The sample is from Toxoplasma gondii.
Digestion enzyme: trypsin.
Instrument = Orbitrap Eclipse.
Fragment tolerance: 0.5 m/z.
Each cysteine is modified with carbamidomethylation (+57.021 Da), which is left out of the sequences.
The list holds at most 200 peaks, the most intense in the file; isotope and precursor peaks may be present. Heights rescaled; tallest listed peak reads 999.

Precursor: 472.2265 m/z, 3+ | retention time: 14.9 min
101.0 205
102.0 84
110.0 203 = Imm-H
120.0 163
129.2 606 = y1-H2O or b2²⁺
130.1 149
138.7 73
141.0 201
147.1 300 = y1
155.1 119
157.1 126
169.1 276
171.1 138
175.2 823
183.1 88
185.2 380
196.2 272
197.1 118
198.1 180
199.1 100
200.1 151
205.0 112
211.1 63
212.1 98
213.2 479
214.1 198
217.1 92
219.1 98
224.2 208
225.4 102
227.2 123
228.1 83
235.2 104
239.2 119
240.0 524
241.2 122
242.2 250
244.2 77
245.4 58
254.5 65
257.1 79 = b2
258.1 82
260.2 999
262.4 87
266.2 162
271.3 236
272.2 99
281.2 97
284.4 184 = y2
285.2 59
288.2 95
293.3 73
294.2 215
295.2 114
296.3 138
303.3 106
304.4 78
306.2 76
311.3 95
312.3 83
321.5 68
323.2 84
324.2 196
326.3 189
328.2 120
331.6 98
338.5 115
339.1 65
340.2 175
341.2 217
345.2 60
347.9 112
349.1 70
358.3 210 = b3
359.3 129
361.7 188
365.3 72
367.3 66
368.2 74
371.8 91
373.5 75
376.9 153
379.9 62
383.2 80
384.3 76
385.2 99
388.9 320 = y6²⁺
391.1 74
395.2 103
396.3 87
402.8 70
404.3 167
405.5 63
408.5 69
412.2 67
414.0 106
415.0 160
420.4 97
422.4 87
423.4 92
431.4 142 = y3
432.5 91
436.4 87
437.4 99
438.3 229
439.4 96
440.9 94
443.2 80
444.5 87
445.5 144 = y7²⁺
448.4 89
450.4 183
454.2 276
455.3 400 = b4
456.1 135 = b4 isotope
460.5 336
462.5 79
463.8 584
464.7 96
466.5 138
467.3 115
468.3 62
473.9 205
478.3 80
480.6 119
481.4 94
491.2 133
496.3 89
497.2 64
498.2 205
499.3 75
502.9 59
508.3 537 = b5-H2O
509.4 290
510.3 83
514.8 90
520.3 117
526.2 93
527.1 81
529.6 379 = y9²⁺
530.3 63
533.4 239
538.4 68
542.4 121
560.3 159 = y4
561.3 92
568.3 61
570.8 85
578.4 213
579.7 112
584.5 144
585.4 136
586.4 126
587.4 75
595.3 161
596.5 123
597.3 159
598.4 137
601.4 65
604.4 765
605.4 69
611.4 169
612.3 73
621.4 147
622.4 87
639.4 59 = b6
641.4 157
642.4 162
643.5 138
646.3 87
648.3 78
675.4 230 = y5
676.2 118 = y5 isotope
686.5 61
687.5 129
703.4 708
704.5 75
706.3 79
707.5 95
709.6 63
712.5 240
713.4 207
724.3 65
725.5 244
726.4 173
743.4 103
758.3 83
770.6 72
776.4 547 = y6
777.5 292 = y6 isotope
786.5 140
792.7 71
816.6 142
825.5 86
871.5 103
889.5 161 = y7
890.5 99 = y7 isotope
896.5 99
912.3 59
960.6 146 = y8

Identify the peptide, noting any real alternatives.
QQTPALTDEM[Oxidation]HK
How sure: 0.99

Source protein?
Rhoptry kinase family protein ROP40 (Incomplete catalytic triad) (ROP40, S8G8N6), residues 188 to 199.

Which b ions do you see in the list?
b2, b3, b4 and b6.